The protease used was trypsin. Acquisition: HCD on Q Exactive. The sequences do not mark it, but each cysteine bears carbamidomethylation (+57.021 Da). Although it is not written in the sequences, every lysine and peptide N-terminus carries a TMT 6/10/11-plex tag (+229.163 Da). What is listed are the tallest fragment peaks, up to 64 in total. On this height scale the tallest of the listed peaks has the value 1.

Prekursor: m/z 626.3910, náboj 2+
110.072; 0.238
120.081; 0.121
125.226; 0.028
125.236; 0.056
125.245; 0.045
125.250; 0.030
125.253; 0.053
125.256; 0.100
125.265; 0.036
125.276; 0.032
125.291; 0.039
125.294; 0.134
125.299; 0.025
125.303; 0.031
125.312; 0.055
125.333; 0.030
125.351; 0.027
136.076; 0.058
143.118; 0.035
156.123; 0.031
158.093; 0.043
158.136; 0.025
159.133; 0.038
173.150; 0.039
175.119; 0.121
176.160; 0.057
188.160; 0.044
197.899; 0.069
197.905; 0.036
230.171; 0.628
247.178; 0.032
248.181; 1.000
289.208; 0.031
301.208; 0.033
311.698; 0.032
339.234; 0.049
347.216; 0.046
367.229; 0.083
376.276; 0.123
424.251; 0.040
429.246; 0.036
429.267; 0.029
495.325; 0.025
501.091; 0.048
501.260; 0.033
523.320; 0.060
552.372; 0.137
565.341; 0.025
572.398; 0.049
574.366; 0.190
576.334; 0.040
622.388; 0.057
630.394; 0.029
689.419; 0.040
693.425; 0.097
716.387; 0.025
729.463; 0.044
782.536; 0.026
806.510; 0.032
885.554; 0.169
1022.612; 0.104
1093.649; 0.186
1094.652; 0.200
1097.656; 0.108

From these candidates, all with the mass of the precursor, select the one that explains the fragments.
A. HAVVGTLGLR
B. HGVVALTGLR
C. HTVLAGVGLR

HGVVALTGLR, choice B. b and y ions matched: 5 for A, 11 for B and 3 for C.

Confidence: 0.99
Fragment assignments: {"110.07": "immonium H", "158.09": "y(1)-NH3", "175.12": "y(1)", "230.17": "cleaved tag", "339.23": "a(1)", "347.22": "b(5)^2", "367.23": "b(1)", "424.25": "b(2)", "429.25": "y(4)-NH3", "495.33": "a(3)", "523.32": "b(3)", "622.39": "b(4)", "630.39": "y(6)", "693.43": "b(5)", "729.46": "y(7)", "806.51": "b(6)", "885.55": "y(9)"}